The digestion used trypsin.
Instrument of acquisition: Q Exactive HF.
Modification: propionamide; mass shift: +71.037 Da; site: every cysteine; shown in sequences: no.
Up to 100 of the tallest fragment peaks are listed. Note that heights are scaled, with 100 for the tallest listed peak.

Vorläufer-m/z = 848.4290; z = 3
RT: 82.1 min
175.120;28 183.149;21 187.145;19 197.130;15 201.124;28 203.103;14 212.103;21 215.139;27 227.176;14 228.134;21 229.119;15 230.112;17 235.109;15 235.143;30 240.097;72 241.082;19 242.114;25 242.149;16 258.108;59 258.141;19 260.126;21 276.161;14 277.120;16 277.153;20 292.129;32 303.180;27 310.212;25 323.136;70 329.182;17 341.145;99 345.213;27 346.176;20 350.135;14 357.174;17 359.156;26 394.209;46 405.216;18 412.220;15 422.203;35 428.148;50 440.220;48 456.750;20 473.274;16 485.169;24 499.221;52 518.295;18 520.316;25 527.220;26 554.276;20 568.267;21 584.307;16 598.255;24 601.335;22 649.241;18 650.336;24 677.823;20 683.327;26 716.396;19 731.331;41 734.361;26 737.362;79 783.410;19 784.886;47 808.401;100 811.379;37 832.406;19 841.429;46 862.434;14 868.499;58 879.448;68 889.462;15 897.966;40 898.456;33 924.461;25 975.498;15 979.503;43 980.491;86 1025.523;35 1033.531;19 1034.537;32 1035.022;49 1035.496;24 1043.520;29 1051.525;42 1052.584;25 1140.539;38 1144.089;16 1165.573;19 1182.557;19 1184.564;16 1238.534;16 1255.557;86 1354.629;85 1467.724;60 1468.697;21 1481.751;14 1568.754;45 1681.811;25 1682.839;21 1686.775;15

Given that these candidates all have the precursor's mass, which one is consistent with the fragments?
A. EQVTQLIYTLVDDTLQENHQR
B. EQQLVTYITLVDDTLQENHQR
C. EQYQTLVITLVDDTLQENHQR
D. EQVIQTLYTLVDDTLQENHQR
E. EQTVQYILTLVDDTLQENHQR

E fits best. Matched ions (b and y): 20 for A, 19 for B, 19 for C, 18 for D and 23 for E.

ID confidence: firm
Ion assignments:
* 175.120 = y1
* 303.180 = y2
* 554.276 = y4
* 683.327 = y5
* 811.379 = y6
* 924.461 = y7
* 1025.523 = y8
* 1140.539 = y9
* 1255.557 = y10
* 1354.629 = y11
* 677.823 = y11++
* 1467.724 = y12
* 734.361 = y12++
* 1568.754 = y13
* 784.886 = y13++
* 841.429 = y14++
* 897.966 = y15++
* 979.503 = y16++
* 1043.520 = y17++
* 258.108 = b2
* 359.156 = b3
* 862.434 = b7
* 975.498 = b8
* 1238.534 = y10-NH3
* 889.462 = y15-NH3++
* 1034.537 = y17-H2O++
* 1035.022 = y17-NH3++
* 240.097 = b2-H2O
* 241.082 = b2-NH3
* 341.145 = b3-H2O
* 440.220 = b4-H2O
* 568.267 = b5-H2O
* 731.331 = b6-H2O
* 230.112 = a2
* 187.145 = internal-LT-CO
* 197.130 = internal-LT-H2O
* 201.124 = internal-TV
* 215.139 = internal-LT
* 227.176 = internal-IL
* 228.134 = internal-VQ
* 242.149 = internal-LQ
* 277.153 = internal-YI
* 292.129 = internal-QY
* 329.182 = internal-QTV
* 405.216 = internal-QYI
* 518.295 = internal-QYIL